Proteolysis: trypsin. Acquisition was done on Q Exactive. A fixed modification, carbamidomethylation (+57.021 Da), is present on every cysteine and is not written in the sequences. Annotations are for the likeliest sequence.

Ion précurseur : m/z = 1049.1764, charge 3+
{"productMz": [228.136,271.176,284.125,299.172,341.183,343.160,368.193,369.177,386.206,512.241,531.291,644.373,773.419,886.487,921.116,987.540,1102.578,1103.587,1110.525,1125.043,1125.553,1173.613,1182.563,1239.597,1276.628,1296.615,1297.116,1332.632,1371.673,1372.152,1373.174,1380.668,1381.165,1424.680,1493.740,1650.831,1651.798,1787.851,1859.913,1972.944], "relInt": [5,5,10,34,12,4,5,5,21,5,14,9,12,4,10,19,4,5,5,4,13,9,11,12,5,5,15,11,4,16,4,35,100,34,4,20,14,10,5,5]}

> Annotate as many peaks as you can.
m/z 531.291: y5
m/z 644.373: y6
m/z 773.419: y7
m/z 987.540: y9
m/z 1102.578: y10
m/z 1173.613: y11
m/z 1650.831: y16
m/z 1787.851: y17
m/z 1125.043: y21^2+
m/z 1182.563: y22^2+
m/z 1296.615: y24^2+
m/z 1380.668: y26^2+
m/z 299.172: b3
m/z 386.206: b4
m/z 1972.944: b19
m/z 1372.152: b27^2+
m/z 1371.673: y26-18^2+
m/z 368.193: b4-18
m/z 369.177: b4-17
m/z 271.176: a3
m/z 228.136: NL internal
m/z 284.125: PAD internal
m/z 1297.116: y24^2+ iso1
m/z 1381.165: y26^2+ iso1

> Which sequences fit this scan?
* ANLSPADIDYINAHGTSTMADTIELGAVER - firm